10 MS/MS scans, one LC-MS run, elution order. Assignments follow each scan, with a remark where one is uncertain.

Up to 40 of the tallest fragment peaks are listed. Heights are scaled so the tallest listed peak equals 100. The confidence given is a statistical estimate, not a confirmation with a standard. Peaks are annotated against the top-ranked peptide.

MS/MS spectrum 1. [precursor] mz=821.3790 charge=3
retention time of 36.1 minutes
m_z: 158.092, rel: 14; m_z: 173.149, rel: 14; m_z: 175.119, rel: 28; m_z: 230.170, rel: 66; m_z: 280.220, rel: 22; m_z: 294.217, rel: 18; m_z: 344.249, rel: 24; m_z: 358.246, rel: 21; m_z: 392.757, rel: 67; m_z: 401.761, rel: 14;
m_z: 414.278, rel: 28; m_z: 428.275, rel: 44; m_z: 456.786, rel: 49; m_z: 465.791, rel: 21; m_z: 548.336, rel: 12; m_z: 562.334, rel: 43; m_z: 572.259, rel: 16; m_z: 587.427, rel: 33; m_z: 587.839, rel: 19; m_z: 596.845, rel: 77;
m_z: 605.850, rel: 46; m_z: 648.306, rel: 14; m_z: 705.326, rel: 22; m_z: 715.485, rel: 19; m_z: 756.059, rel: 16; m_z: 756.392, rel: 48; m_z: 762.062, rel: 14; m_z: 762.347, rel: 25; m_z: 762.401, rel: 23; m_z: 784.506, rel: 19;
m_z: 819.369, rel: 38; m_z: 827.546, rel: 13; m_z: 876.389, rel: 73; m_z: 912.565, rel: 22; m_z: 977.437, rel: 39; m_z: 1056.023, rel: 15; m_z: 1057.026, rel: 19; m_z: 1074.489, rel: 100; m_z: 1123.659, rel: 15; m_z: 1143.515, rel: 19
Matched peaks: y1 +R (175.119), y8 (648.306), y9 +G (705.326), y10 +G (762.347), y11 +G (819.369), y12 +G (876.389), y13 +T (977.437), y14 +P (1074.489), b1 +[TMT6plex]-K[TMT6plex] (587.427), b1^2 (294.217), b2 +Q (715.485), b2^2 (358.246), y1-NH3 (158.092), y15-H3PO4 (1143.515), y15-H3PO4^2 (572.259), b3-H3PO4 (784.506), b3-H3PO4^2 (392.757), b4-H3PO4^2 (428.275), b5-H3PO4 (912.565), b5-H3PO4^2 (456.786), b7-H3PO4 (1123.659), b7-H3PO4^2 (562.334), intact tag (230.170)
Assignment: [TMT6plex]-K[TMT6plex]QS[Phospho]AGPNS[Phospho]PTGGGGGGGSGGTR
Est. probability: 98%
Competing matches: none
Explained intensity: 65%
Taxon: Homo sapiens
Precursor neutral mass: 2461.115 Da

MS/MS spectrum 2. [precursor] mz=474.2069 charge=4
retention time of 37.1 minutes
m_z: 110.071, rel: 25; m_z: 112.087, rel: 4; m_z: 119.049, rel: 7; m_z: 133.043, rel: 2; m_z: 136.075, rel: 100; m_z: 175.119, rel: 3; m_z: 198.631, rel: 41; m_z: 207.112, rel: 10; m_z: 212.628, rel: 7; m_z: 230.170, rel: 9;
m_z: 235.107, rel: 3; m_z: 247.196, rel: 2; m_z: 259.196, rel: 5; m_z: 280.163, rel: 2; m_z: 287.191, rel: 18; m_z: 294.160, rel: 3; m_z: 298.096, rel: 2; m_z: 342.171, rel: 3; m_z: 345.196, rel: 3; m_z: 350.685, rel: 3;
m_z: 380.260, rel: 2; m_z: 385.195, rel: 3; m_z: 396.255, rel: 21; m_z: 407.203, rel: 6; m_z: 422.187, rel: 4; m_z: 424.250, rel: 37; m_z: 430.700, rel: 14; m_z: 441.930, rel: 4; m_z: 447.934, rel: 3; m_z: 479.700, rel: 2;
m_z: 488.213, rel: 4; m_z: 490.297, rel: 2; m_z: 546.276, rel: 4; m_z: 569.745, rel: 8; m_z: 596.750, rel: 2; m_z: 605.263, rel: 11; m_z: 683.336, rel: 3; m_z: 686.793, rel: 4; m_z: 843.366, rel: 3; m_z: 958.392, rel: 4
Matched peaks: y1 +R (175.119), b1 +[TMT6plex]-G (287.191), b2 +H (424.250), b2^2 (212.628), b3^2 +Y (294.160), y3-H3PO4 (407.203), y5-H3PO4^2 (350.685), y6-H3PO4^2 (430.700), y7-H3PO4^2 (488.213), y8-H3PO4^2 (569.745), y9-H3PO4^2 (605.263), a1 (259.196), a2 (396.255), internal YA-CO (207.112), internal YA (235.107), internal C[Carbamidomethyl]H (298.096), imm(H) (110.071), imm(R-NH3) (112.087), imm(C(cam)) (133.043), imm(Y) (136.075), intact tag (230.170)
Assignment: [TMT6plex]-GHYAYDC[Carbamidomethyl]HRYS[Phospho]R
Est. probability: 99%
Competing matches: none
Explained intensity: 75%
Taxon: Homo sapiens
Precursor neutral mass: 1892.798 Da

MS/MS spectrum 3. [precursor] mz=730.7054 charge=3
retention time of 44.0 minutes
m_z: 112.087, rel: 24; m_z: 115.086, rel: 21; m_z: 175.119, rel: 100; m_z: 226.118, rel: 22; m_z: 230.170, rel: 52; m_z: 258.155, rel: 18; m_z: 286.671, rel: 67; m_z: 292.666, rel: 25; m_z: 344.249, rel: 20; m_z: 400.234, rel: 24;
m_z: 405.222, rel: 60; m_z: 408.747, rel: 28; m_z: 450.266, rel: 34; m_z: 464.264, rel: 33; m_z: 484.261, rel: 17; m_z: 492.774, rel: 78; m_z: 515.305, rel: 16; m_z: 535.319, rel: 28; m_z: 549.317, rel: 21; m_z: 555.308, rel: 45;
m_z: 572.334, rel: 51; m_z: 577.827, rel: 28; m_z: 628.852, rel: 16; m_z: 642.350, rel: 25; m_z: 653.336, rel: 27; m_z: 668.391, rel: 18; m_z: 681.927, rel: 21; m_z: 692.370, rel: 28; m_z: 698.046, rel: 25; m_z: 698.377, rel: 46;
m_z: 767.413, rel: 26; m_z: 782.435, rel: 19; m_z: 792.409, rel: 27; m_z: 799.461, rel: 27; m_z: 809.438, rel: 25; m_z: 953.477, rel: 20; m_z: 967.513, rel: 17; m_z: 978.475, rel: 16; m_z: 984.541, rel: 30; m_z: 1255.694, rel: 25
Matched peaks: y1 +R (175.119), y4 +PSR (515.305), y4^2 (258.155), b3 +[TMT6plex]-RAD (572.334), b3^2 (286.671), b5 +LN (799.461), b5^2 (400.234), b6^2 +Q (464.264), b7 +G (984.541), b7^2 (492.774), b8^2 +I (549.317), b9^2 +G (577.827), b10^2 +E (642.350), y5-H3PO4^2 (292.666), y7-H3PO4 (809.438), y7-H3PO4^2 (405.222), b3-NH3 (555.308), b4-NH3 (668.391), b5-NH3 (782.435), b7-NH3 (967.513), b7-NH3^2 (484.261), prec-H3PO4^3 (698.046), internal PQ (226.118), imm(R-NH3) (112.087), intact tag (230.170), prec-H3PO4^3 isotope (698.377)
Assignment: [TMT6plex]-RADLNQGIGEPQS[Phospho]PSRR
Est. probability: 98%
Competing matches: none
Explained intensity: 73%
Taxon: Homo sapiens
Precursor neutral mass: 2189.094 Da

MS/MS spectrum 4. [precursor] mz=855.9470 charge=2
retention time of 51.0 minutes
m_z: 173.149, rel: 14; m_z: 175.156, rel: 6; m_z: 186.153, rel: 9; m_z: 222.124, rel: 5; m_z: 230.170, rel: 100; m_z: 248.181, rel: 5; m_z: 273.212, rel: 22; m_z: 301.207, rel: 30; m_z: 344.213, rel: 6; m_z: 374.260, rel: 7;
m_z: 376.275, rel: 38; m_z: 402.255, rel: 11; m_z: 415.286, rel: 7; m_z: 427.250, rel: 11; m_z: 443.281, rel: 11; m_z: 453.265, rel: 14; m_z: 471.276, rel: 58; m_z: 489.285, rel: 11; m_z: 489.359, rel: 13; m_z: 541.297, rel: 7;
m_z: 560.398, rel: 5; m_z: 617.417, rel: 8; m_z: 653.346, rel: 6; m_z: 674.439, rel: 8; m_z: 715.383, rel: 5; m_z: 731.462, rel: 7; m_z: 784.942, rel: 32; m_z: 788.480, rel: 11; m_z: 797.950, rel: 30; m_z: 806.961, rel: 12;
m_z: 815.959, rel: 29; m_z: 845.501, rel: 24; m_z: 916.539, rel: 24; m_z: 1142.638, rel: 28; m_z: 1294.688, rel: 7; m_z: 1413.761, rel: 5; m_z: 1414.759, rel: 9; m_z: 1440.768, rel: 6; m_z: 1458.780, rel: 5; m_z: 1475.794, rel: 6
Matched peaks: y1 +K[TMT6plex] (376.275), y2 +L (489.359), y3 +A (560.398), y4 +G (617.417), y5 +G (674.439), y6 +G (731.462), y7 +G (788.480), y8 +G (845.501), y9 +A (916.539), y11 +PE (1142.638), b1 +[TMT6plex]-A (301.207), b2 +T (402.255), b3-H3PO4 (471.276), a1 (273.212), a2 (374.260), prec-H3PO4^2 (806.961), intact tag (230.170)
Assignment: [TMT6plex]-ATS[Phospho]PEAGGGGGALK[TMT6plex]
Est. probability: 99%
Competing matches: none
Explained intensity: 62%
Taxon: Homo sapiens
Precursor neutral mass: 1709.879 Da

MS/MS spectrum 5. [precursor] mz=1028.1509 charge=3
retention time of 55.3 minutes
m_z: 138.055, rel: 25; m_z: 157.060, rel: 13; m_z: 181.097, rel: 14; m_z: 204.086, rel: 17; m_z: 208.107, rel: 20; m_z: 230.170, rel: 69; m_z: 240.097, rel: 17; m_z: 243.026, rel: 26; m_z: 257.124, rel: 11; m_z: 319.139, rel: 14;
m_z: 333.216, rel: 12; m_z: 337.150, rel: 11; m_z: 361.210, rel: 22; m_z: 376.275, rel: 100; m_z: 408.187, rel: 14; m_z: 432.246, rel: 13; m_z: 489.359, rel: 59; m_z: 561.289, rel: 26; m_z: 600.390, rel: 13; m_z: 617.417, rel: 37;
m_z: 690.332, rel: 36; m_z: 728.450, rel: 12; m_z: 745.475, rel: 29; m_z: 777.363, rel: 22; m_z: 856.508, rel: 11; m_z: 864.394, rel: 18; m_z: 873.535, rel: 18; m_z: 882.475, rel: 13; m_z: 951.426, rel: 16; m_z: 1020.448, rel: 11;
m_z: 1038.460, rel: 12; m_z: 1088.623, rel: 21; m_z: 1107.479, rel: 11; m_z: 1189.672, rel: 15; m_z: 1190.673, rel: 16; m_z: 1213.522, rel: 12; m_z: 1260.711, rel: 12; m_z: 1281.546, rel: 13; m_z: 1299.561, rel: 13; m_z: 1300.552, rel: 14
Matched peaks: y1 +K[TMT6plex] (376.275), y2 +L (489.359), y3 +Q (617.417), y4 +Q (745.475), y5 +Q (873.535), y7 +SQ (1088.623), y8 +T (1189.672), y9 +A (1260.711), b1 +[TMT6plex]-M (361.210), b2 +A (432.246), b3 +E (561.289), b4 +E (690.332), b5 +S (777.363), b6 +S (864.394), b7 +S (951.426), b8 +S (1038.460), b11 +SSS (1299.561), y3-NH3 (600.390), y4-NH3 (728.450), y5-NH3 (856.508), b8-H2O (1020.448), b9-H2O (1107.479), b11-H2O (1281.546), a1 (333.216), internal QQ (257.124), intact tag (230.170), y8 isotope (1190.673)
Assignment: [TMT6plex]-MAEESSSSSSSSS[Phospho]PTAATSQQQQLK[TMT6plex]
Est. probability: 70%
Competing matches: [TMT6plex]-MAEESSSSSSSSSPT[Phospho]AATSQQQQLK[TMT6plex] (prob. 10%); [TMT6plex]-MAEESSSSSSSS[Phospho]SPTAATSQQQQLK[TMT6plex] (prob. 5%); [TMT6plex]-MAEESSSSSSS[Phospho]SSPTAATSQQQQLK[TMT6plex] (prob. 5%)
Same sequence; the site is what is uncertain.
Taxon: Homo sapiens
Precursor neutral mass: 3081.431 Da

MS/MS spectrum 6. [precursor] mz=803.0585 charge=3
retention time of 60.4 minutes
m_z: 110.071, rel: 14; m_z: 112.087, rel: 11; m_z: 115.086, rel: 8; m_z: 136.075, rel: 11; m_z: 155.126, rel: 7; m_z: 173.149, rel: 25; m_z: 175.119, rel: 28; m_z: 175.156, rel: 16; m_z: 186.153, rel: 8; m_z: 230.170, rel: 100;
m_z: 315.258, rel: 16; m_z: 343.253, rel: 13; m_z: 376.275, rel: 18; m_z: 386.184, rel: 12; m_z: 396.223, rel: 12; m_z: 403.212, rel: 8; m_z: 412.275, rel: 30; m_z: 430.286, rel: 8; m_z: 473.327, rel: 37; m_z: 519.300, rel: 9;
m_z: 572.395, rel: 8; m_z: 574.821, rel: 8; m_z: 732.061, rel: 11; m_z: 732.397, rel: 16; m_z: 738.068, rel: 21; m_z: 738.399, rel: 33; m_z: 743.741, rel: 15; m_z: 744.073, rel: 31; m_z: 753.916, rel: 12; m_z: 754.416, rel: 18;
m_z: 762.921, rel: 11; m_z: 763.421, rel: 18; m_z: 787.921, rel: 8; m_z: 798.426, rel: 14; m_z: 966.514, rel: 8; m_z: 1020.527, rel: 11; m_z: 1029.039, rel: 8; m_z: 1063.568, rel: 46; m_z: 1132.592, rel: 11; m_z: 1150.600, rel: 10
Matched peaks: y1 +R (175.119), y3 +PM (403.212), y7 (798.426), y9 +PA (966.514), y10 +P (1063.568), b1 +[TMT6plex]-I (343.253), y3-NH3 (386.184), y11-H3PO4 (1132.592), b2-H3PO4 (412.275), a1 (315.258), internal PGLQ (396.223), imm(R-NH3) (112.087), intact tag (230.170)
Assignment: [TMT6plex]-IS[Phospho]PEERRS[Phospho]PPAPGLQPMR
Est. probability: 90%
Competing matches: none
Explained intensity: 44%
Taxon: Homo sapiens
Precursor neutral mass: 2406.154 Da

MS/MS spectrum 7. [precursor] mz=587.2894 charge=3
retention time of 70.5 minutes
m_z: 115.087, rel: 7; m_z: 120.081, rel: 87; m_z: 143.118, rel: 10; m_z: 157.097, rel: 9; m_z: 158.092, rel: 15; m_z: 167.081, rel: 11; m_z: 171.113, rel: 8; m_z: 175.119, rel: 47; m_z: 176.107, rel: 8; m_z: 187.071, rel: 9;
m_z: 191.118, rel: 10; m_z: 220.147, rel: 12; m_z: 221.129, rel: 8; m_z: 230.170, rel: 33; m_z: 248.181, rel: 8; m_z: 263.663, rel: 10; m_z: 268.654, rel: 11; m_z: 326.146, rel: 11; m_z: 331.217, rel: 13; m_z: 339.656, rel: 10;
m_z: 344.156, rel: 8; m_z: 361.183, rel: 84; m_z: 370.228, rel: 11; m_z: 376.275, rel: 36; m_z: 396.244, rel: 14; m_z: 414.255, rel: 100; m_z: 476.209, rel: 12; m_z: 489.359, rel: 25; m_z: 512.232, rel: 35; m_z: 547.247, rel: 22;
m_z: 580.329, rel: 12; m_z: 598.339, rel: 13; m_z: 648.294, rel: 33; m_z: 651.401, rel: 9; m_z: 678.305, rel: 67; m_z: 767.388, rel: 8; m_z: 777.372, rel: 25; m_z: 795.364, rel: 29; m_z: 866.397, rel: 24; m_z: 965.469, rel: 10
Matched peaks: y1 +R (175.119), y3 +GE (361.183), y4 +D (476.209), y5 +A (547.247), y6 +T (648.294), y7 +F (795.364), y8 +A (866.397), y9 +V (965.469), b1 +[TMT6plex]-T (331.217), b2 +T[Phospho] (512.232), y1-NH3 (158.092), y3-NH3 (344.156), b2-H3PO4 (414.255), b4-H3PO4 (598.339), b4-H2O (678.305), b5-H2O (777.372), internal VA-CO (143.118), internal VA (171.113), internal AD (187.071), imm(F) (120.081), intact tag (230.170)
Assignment: [TMT6plex]-TT[Phospho]PSVVAFTADGER
Est. probability: 99%
Competing matches: none
Explained intensity: 75%
Taxon: Homo sapiens
Precursor neutral mass: 1758.846 Da

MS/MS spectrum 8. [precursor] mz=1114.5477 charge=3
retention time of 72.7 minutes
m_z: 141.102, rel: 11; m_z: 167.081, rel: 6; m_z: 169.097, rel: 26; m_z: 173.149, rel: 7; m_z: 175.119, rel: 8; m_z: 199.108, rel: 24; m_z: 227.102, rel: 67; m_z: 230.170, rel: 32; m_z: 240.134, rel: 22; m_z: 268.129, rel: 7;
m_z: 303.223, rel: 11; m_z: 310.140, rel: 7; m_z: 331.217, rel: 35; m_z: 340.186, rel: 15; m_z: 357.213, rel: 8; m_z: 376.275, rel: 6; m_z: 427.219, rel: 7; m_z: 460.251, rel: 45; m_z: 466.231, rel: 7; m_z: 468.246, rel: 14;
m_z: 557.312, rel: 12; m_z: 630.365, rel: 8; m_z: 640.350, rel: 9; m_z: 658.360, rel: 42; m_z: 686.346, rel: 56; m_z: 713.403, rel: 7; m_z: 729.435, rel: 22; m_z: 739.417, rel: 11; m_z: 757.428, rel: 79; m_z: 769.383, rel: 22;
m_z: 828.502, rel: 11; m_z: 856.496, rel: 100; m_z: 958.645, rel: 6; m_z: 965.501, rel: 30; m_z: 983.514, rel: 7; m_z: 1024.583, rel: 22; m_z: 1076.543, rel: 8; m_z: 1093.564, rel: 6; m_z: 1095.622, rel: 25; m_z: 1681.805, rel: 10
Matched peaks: y1 +R (175.119), y4 +PTS (460.251), y6 +PE (686.346), b1 +[TMT6plex]-T (331.217), b3 +PE (557.312), b4 +T (658.360), b5 +V (757.428), b6 +V (856.496), b8 +PA (1024.583), b9 +A (1095.622), y7-H3PO4 (769.383), y9-H3PO4 (965.501), y10-H3PO4 (1093.564), y16-H3PO4 (1681.805), b4-H2O (640.350), b5-H2O (739.417), a1 (303.223), a4 (630.365), a5 (729.435), a6 (828.502), internal PA-CO (141.102), internal PA (169.097), internal PT (199.108), internal PE (227.102), internal PAA (240.134), internal PEL (340.186), internal PETV (427.219), internal PAAPE (466.231), internal PELQ (468.246), intact tag (230.170)
Assignment: [TMT6plex]-TPETVVPAAPELQPSTSTDQPVT[Phospho]PEPTSR
Est. probability: 98%
Competing matches: none
Explained intensity: 92%
Taxon: Homo sapiens
Precursor neutral mass: 3340.621 Da

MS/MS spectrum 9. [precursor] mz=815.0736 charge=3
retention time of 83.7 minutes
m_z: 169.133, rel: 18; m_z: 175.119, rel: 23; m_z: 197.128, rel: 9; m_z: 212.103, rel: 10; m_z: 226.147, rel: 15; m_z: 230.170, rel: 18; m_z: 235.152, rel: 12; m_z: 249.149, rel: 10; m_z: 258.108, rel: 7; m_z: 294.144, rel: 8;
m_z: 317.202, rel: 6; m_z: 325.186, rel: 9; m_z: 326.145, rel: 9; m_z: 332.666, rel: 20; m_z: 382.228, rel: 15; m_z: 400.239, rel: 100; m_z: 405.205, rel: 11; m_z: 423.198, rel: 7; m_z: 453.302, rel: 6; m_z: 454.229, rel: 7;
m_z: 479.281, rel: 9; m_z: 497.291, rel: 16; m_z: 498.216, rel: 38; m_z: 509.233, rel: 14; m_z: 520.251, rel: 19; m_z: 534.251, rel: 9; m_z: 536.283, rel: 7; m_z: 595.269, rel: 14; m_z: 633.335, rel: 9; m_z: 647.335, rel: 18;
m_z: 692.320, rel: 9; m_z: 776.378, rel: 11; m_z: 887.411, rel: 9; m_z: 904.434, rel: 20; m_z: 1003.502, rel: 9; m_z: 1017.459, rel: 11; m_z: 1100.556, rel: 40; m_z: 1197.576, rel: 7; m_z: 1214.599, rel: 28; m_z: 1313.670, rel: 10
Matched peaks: y1 +R (175.119), y3 +TE (405.205), y4 +E (534.251), y5 +L (647.335), y6 +E (776.378), y7 +Q (904.434), y8 +V (1003.502), y9 +P (1100.556), y10 +N (1214.599), y11 +V (1313.670), b1 +[TMT6plex]-S (317.202), b2 +T[Phospho] (498.216), b3 +P (595.269), b4 +P (692.320), b7 +PNN (1017.459), y7-NH3 (887.411), y10-NH3 (1197.576), b2-H3PO4 (400.239), b3-H3PO4 (497.291), internal PV-CO (169.133), internal PV (197.128), internal PN (212.103), internal QE (258.108), internal PVQ (325.186), internal PNN (326.145), internal PPNN (423.198), internal PVQE (454.229), internal PPPNN (520.251), internal PPNNL (536.283), internal PPPNNL (633.335), intact tag (230.170)
Assignment: [TMT6plex]-ST[Phospho]PPPNNLVNPVQELETER
Est. probability: 95%
Competing matches: none
Explained intensity: 83%
Taxon: Homo sapiens
Precursor neutral mass: 2442.199 Da

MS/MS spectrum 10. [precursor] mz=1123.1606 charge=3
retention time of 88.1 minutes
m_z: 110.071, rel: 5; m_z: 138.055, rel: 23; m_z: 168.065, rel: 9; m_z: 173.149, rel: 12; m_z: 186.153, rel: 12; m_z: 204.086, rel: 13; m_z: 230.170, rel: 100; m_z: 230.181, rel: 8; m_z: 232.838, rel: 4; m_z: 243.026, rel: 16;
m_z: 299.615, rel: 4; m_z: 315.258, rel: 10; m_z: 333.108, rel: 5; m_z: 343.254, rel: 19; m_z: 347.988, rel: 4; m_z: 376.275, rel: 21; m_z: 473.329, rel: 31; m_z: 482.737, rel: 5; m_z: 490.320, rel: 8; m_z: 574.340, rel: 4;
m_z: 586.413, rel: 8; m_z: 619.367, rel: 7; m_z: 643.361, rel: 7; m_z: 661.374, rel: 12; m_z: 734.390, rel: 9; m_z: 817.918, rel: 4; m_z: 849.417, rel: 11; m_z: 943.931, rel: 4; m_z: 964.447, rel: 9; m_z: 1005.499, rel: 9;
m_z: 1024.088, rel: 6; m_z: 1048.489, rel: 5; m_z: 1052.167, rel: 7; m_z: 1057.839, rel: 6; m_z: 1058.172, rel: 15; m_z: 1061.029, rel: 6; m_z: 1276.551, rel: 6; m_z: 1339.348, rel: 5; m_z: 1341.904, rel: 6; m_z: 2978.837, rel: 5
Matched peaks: y1 +K[TMT6plex] (376.275), b1 +[TMT6plex]-L (343.254), b2 +F (490.320), b3 +E (619.367), b4 +D (734.390), b5 +D (849.417), b6 +D (964.447), y3-H3PO4 (574.340), y4-H3PO4 (661.374), b9-H3PO4 (1276.551), a1 (315.258), intact tag (230.170)
Assignment: [TMT6plex]-LFEDDDS[Phospho]NEK[TMT6plex]LFDEEEDSS[Phospho]EK[TMT6plex]
Est. probability: 75%
Competing matches: [TMT6plex]-LFEDDDS[Phospho]NEK[TMT6plex]LFDEEEDS[Phospho]SEK[TMT6plex] (prob. 20%)
Same sequence; the site is what is uncertain.
Taxon: Homo sapiens
Precursor neutral mass: 3366.460 Da

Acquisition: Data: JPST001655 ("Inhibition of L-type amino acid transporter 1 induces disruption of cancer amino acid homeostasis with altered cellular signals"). The analysed material came from Homo sapiens. Phosphoproteomics of three human biliary tract cancer cell lines treated briefly with the LAT1 inhibitor JPH203 versus untreated controls. Cells were treated for 15 or 30 minutes to find immediate phosphorylation signaling changes. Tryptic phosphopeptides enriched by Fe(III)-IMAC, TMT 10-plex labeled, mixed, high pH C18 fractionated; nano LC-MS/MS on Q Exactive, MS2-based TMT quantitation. Sample conditions: material: biliary tract cancer cells; strain: KKU-100; time: 15 min; extract: Fe(III)-IMAC phosphopeptide enrichment. The digest was prepared with trypsin. The mass spectrometer used for acquisition was Q Exactive.